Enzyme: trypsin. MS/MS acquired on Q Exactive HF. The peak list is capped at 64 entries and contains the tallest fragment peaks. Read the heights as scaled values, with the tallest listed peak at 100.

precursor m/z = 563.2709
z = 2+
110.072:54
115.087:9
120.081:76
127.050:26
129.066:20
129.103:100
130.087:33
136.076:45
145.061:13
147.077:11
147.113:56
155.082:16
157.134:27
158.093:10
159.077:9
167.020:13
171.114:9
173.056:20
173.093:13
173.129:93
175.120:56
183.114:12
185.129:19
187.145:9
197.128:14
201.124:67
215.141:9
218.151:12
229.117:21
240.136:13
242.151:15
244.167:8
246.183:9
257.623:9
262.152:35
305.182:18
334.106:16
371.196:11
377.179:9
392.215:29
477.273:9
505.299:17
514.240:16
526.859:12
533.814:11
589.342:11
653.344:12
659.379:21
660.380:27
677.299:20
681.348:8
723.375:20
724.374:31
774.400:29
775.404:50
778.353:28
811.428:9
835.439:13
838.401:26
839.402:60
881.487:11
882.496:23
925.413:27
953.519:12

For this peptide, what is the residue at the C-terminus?
Arginine (R).

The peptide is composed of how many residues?
Its length is 9 residues.

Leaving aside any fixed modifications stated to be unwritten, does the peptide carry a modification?
None.

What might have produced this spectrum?
SLFTYHDSR
Reliability: confident, 99%

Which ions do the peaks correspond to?
173.13,a2
120.08,imm F
201.12,b2
175.12,y1
110.07,imm H
136.08,imm Y
262.15,y2
778.35,y6
925.41,y7
677.30,y5
514.24,y4
183.11,b2-H2O
158.09,y1-NH3
257.62,y4++
377.18,y3

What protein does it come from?
Septin-10 (SEPTIN10, Q9P0V9), residues 163 to 171.